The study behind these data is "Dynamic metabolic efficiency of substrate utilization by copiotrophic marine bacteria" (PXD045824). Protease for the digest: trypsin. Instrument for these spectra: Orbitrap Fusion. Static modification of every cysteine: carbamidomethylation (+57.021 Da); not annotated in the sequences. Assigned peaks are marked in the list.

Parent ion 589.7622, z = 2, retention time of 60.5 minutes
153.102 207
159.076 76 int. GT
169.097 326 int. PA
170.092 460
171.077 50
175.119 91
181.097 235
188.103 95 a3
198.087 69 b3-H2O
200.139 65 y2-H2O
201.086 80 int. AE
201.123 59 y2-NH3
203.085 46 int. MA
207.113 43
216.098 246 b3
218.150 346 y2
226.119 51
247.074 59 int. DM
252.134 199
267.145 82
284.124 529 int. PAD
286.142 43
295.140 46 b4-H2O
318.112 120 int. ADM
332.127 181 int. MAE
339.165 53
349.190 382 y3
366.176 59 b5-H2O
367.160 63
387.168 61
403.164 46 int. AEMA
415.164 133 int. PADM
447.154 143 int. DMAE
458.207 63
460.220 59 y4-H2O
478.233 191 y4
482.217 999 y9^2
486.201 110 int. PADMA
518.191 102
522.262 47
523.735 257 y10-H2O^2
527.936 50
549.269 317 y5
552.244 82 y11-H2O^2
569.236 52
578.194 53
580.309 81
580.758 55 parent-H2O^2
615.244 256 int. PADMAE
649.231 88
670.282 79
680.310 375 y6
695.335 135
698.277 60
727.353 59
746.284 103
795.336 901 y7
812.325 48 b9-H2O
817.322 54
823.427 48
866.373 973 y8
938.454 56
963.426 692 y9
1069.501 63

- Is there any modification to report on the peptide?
  Negative.

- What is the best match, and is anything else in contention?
  GGTPADMAEMAK (very strong)

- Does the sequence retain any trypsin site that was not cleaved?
  Zero missed sites.

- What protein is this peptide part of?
  Signal recognition particle protein (ffh, Q5LNF9, Ruegeria pomeroyi), residues 451 to 462.

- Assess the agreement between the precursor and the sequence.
  A theoretical m/z of 589.7626 puts the error at -0.8 ppm.